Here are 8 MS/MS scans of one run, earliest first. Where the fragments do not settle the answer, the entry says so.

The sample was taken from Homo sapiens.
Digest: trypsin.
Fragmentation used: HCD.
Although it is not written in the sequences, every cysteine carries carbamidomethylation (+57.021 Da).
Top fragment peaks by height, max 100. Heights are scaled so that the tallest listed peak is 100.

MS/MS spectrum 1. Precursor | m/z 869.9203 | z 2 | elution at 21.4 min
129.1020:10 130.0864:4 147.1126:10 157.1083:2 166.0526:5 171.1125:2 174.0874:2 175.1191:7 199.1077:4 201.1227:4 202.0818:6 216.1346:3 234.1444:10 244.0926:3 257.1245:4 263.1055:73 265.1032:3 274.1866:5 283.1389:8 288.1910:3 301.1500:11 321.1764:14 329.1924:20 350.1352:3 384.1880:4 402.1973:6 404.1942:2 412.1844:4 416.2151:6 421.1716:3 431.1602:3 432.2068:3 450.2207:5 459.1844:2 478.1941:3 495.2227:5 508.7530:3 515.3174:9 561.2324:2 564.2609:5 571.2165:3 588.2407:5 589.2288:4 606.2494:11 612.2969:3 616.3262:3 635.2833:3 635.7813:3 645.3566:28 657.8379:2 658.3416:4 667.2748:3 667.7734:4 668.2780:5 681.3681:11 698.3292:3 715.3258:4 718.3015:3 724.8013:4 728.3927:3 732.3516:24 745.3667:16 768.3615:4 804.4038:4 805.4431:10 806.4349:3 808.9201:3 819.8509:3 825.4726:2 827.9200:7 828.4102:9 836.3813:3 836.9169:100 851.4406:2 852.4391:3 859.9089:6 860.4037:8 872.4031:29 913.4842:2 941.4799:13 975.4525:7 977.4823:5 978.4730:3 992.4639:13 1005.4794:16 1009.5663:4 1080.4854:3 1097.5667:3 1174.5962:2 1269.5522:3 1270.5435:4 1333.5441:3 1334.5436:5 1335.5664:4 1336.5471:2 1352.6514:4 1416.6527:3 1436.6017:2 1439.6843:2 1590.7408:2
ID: RM[Oxidation]QALEPYPANESSK at M+2
Certainty: very strong
Close rivals: none in contention
Chemical formula: C73H117N21O26S | Theoretical neutral mass: 1735.8199 Da | Matched intensity: 42% | Bond coverage: 9 of 14 | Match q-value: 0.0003 | Protein's organism: Homo sapiens
Peak labels: y1-H2O at 129.1020 | y1-NH3 at 130.0864 | y1 at 147.1126 | y2-H2O at 216.1346 | y2 at 234.1444 | internal PAN at 283.1389 | y3 at 321.1764 | internal PANE at 412.1844 | b3 at 432.2068 | y4 at 450.2207 | y5 at 564.2609 | b5 at 616.3262 | b6-CH4SO at 681.3681 | y7-NH3 at 715.3258 | y7 at 732.3516 | b6 at 745.3667 | prec-CH4SO++ at 836.9169 | prec-H2O++ at 859.9089 | prec-NH3++ at 860.4037 | b8-CH4SO at 941.4799 | y9-NH3 at 975.4525 | a8 at 977.4823 | y9 at 992.4639 | b8 at 1005.4794 | b12-CH4SO at 1352.6514 | b12 at 1416.6527 | b13-CH4SO at 1439.6843

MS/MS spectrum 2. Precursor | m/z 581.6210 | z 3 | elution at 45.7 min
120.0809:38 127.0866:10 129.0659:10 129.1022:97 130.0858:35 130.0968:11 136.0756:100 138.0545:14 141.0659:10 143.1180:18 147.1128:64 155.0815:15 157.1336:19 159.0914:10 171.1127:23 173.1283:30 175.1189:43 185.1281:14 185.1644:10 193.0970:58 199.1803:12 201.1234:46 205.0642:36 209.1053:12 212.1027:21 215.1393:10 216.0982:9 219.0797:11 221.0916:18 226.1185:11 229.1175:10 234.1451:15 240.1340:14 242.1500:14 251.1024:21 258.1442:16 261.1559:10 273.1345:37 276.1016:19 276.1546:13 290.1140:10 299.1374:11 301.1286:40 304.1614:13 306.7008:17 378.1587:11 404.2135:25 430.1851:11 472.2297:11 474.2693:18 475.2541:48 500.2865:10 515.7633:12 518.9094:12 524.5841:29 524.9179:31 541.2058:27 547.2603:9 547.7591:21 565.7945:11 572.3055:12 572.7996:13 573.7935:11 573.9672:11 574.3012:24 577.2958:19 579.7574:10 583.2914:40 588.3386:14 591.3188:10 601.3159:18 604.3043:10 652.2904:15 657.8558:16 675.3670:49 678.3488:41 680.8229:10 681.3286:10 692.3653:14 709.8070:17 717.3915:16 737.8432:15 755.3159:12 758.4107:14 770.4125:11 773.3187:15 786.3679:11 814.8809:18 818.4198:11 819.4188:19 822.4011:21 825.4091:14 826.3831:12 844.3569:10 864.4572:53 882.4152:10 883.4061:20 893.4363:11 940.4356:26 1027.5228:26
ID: LGPNSETDHVTPM[Oxidation]ISK at M+1
Certainty: strong
Close rivals: none in contention
Chemical formula: C73H120N20O27S | Theoretical neutral mass: 1740.8353 Da | Matched intensity: 19% | Bond coverage: 8 of 15 | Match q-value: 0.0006 | Protein's organism: Homo sapiens
Peak labels: y1-H2O at 129.1022 | y1-NH3 at 130.0858 | a2 at 143.1180 | y1 at 147.1128 | b2 at 171.1127 | y2 at 234.1451 | y14+++ at 524.5841 | y14+++ iso1 at 524.9179 | y5 at 591.3188 | y12++ at 680.8229 | y12++ iso1 at 681.3286 | y6 at 692.3653 | y13++ at 737.8432 | y14++ at 786.3679 | y15++ at 814.8809

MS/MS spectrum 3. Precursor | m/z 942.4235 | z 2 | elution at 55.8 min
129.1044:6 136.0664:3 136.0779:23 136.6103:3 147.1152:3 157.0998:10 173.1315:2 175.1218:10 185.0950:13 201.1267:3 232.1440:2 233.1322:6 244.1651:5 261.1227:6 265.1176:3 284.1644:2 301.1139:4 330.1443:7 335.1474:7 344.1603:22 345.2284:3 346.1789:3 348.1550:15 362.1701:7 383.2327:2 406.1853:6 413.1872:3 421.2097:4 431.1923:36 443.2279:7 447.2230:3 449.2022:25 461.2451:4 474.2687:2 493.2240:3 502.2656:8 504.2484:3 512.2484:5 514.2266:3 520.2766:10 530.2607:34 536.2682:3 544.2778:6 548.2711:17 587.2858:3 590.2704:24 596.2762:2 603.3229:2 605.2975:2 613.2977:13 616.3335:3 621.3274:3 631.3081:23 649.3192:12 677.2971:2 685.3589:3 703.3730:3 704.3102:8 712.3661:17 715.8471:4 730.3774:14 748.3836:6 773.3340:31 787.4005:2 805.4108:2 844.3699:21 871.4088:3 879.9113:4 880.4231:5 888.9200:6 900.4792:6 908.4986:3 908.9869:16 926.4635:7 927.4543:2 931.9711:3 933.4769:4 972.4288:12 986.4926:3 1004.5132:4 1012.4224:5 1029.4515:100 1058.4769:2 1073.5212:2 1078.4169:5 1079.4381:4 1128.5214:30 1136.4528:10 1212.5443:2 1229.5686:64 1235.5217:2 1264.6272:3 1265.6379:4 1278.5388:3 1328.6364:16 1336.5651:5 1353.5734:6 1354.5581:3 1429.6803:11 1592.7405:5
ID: unknown

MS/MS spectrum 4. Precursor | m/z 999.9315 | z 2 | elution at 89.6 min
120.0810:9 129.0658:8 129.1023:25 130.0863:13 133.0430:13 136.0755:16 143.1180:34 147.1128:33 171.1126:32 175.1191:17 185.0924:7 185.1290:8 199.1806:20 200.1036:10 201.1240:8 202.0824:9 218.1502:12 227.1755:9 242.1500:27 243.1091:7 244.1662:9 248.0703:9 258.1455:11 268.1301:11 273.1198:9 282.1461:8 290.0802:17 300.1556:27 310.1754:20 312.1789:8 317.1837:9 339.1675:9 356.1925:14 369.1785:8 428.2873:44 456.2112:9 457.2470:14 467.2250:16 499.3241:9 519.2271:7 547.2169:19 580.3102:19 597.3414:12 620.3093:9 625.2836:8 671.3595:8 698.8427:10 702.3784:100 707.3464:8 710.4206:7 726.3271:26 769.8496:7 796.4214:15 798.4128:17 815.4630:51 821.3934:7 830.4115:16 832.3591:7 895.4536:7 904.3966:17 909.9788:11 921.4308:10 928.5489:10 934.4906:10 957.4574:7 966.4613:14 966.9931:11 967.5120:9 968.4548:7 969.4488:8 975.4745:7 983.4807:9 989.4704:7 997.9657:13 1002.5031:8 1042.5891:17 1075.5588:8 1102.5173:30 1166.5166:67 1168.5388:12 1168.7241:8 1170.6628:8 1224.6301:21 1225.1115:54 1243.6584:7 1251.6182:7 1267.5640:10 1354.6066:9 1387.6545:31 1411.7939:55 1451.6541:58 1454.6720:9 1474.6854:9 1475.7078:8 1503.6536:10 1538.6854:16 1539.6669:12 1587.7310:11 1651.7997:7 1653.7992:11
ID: GLECSPSTPTM[Oxidation]NSYFYK at M+1
Certainty: very strong
Close rivals: none in contention
Chemical formula: C87H128N20O30S2 | Theoretical neutral mass: 1996.8547 Da | Matched intensity: 36% | Bond coverage: 13 of 16 | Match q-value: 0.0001 | Protein's organism: Homo sapiens
Peak labels: immonium F at 120.0810 | y1-H2O at 129.1023 | y1-NH3 at 130.0863 | immonium C(cam) at 133.0430 | immonium Y at 136.0755 | a2 at 143.1180 | y1 at 147.1128 | b2 at 171.1126 | b3-H2O at 282.1461 | b3 at 300.1556 | y2 at 310.1754 | y3 at 457.2470 | a5 at 519.2271 | b5 at 547.2169 | y4 at 620.3093 | y10-H2O++ at 625.2836 | y5 at 707.3464 | y12++ at 726.3271 | y13++ at 769.8496 | y6 at 821.3934 | b8 at 832.3591 | y9-CH4SO at 1102.5173 | y9 at 1166.5166 | y10 at 1267.5640 | y11 at 1354.6066 | y12-CH4SO at 1387.6545 | y12 at 1451.6541 | y13-CH4SO at 1474.6854 | y13 at 1538.6854

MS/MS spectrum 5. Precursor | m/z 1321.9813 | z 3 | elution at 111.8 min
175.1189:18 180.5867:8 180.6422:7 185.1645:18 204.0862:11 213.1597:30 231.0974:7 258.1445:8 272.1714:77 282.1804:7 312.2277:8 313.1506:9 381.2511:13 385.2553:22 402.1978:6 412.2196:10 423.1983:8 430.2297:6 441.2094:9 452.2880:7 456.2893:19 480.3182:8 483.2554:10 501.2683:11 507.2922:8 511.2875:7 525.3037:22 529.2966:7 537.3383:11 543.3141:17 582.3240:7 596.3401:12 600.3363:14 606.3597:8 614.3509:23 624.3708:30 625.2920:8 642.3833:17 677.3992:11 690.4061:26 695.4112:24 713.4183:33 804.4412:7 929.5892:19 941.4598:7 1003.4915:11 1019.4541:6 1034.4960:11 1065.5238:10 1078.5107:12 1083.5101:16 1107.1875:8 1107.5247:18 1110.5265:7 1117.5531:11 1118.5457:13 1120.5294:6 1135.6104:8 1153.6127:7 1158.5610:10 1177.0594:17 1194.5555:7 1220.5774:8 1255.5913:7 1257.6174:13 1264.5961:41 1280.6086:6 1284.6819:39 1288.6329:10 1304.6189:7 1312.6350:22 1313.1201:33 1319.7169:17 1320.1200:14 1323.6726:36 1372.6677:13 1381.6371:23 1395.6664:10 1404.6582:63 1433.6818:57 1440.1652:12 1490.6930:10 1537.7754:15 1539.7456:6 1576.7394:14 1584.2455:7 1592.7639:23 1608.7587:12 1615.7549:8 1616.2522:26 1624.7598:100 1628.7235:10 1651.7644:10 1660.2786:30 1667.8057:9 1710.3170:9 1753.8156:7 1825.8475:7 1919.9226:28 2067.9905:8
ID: IVVGSSVAPGNTAPSPSSPTSPTSDATTSLEM[Oxidation]NNPHAIPR at M+3
Certainty: very strong
Close rivals: none in contention
Chemical formula: C166H270N48O62S | Theoretical neutral mass: 3959.9171 Da | Matched intensity: 48% | Bond coverage: 19 of 39 | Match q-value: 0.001 | Protein's organism: Homo sapiens
Peak labels: y1 at 175.1189 | a2 at 185.1645 | b2 at 213.1597 | internal SVA at 258.1445 | y2 at 272.1714 | internal AIP at 282.1804 | b3 at 312.2277 | y3 at 385.2553 | internal PGNTA at 441.2094 | b6-H2O at 525.3037 | b6 at 543.3141 | b7-H2O at 624.3708 | b7 at 642.3833 | y6 at 690.4061 | b8-H2O at 695.4112 | b8 at 713.4183 | y7 at 804.4412 | y19++ at 1034.4960 | y9 at 1065.5238 | b13-H2O at 1135.6104 | b13 at 1153.6127 | y22++ at 1177.0594 | y10 at 1194.5555 | y23++ at 1220.5774 | y24-NH3++ at 1255.5913 | y27-CH4SO++ at 1372.6677 | y27-H2O++ at 1395.6664 | y27++ at 1404.6582 | y28++ at 1440.1652 | y29++ at 1490.6930 | y32-CH4SO++ at 1592.7639 | y32-H2O++ at 1615.7549 | y32-NH3++ at 1616.2522 | y32++ at 1624.7598 | y33-NH3++ at 1651.7644 | y33++ at 1660.2786 | y15 at 1667.8057 | y19 at 2067.9905

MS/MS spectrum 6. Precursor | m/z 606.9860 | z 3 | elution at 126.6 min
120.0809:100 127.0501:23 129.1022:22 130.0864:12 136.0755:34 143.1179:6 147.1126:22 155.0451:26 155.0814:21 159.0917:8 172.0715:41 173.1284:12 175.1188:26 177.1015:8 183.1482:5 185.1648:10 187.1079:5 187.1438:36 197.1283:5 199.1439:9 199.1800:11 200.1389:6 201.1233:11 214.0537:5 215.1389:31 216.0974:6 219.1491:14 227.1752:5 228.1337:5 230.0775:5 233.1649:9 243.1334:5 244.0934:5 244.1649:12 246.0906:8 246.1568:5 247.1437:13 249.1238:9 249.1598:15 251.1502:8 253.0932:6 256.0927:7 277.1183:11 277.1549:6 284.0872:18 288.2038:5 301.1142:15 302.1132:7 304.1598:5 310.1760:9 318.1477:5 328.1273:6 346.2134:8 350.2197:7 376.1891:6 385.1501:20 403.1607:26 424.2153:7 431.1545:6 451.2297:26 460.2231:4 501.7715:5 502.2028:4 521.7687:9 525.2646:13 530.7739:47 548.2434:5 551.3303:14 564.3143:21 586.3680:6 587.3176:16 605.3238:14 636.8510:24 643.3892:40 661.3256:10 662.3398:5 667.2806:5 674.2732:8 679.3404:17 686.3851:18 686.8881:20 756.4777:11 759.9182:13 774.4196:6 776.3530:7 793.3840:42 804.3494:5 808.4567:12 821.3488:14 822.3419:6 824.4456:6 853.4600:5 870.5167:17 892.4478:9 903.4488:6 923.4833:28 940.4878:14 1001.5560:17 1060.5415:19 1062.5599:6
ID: GNEFVVIHN[Deamidated]GIITNYK
Certainty: very strong
Close rivals: none in contention
Chemical formula: C83H127N21O25 | Theoretical neutral mass: 1817.9312 Da | Matched intensity: 41% | Bond coverage: 12 of 15 | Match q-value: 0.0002 | Protein's organism: Homo sapiens
Peak labels: immonium F at 120.0809 | y1-H2O at 129.1022 | y1-NH3 at 130.0864 | immonium Y at 136.0755 | y1 at 147.1126 | b2-NH3 at 155.0451 | b2 at 172.0715 | b3-NH3 at 284.0872 | b3 at 301.1142 | y2 at 310.1760 | internal FVV at 346.2134 | internal VIH at 350.2197 | internal EFV at 376.1891 | y3 at 424.2153 | b4-NH3 at 431.1545 | y9-H2O++ at 521.7687 | y4 at 525.2646 | y9++ at 530.7739 | y10++ at 587.3176 | y11++ at 636.8510 | y12++ at 686.3851 | y12++ iso1 at 686.8881 | y13++ at 759.9182 | y7 at 808.4567 | y14++ at 824.4456 | y8 at 923.4833 | y9 at 1060.5415

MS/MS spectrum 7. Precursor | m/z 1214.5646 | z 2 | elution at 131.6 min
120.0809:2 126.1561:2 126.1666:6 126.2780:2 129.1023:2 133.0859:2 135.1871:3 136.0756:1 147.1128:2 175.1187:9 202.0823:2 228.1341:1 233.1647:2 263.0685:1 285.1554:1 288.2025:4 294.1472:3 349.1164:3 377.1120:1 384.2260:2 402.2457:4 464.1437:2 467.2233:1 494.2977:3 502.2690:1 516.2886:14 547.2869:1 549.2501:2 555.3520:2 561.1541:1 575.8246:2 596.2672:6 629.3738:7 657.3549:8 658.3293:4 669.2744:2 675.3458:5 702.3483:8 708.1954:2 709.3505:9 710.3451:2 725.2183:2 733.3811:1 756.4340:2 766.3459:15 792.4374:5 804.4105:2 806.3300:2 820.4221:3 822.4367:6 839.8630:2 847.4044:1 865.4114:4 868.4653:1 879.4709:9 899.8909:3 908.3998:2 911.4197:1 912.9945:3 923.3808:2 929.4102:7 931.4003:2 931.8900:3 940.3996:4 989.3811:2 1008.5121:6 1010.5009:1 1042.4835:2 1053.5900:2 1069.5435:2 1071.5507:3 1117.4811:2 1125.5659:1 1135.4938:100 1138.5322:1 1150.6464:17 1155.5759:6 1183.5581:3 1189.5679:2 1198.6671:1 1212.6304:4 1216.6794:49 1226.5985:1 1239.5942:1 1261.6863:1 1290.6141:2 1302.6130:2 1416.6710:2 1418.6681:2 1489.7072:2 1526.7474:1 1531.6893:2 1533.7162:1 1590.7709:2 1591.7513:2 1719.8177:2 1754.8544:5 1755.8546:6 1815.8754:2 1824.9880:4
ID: FISGSM[Oxidation]AGATAQTFIYPM[Dioxidation]EVMK
Certainty: very weak
Close rivals: FISGSM[Oxidation]AGATAQTFIYPMEVM[Dioxidation]K [very weak]
The peaks do not settle the modification site.
Peak labels under the best match: immonium F at 120.0809 | y1-H2O at 129.1023 | immonium Y at 136.0756 | y1 at 147.1128 | a2 at 233.1647 | y6 at 766.3459 | y7 at 929.4102 | y8 at 1042.4835 | b12 at 1138.5322 | y9 at 1189.5679 | y10 at 1290.6141 | y11 at 1418.6681 | y12 at 1489.7072 | y13 at 1590.7709

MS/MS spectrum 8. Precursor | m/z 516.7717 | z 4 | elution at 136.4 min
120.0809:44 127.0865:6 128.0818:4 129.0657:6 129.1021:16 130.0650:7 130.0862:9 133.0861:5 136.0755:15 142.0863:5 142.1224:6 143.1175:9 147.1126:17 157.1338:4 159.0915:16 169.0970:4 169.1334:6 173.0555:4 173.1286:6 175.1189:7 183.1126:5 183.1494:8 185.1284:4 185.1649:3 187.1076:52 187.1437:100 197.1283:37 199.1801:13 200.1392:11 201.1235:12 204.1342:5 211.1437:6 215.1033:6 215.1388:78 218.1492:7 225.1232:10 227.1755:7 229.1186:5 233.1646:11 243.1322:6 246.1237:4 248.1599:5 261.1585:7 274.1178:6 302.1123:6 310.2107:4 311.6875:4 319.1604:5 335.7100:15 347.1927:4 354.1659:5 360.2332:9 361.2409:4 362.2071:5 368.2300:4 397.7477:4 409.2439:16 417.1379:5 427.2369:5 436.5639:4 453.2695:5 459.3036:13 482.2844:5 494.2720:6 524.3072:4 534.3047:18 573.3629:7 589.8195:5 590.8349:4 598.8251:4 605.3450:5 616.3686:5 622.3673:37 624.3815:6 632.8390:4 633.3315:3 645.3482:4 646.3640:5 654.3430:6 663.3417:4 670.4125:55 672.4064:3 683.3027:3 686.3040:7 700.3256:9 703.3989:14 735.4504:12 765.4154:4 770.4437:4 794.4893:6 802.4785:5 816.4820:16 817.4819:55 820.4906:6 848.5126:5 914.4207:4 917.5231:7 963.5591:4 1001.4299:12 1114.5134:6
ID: DVEREGLDWDLIYVGRK at M+1
Certainty: very strong
Close rivals: none in contention
Chemical formula: C92H143N25O29 | Theoretical neutral mass: 2062.0484 Da | Matched intensity: 22% | Bond coverage: 10 of 16 | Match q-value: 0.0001 | Protein's organism: Homo sapiens
Peak labels: y1-H2O at 129.1021 | y1-NH3 at 130.0862 | immonium Y at 136.0755 | y1 at 147.1126 | immonium W at 159.0915 | a2 at 187.1076 | b2 at 215.1033 | y5++ at 311.6875 | y3 at 360.2332 | y6++ at 368.2300 | internal DWD at 417.1379 | y4 at 459.3036 | y8++ at 482.2844 | y5-NH3 at 605.3450 | y5 at 622.3673 | y10++ at 632.8390 | b6 at 686.3040 | y6 at 735.4504 | b8 at 914.4207 | y8 at 963.5591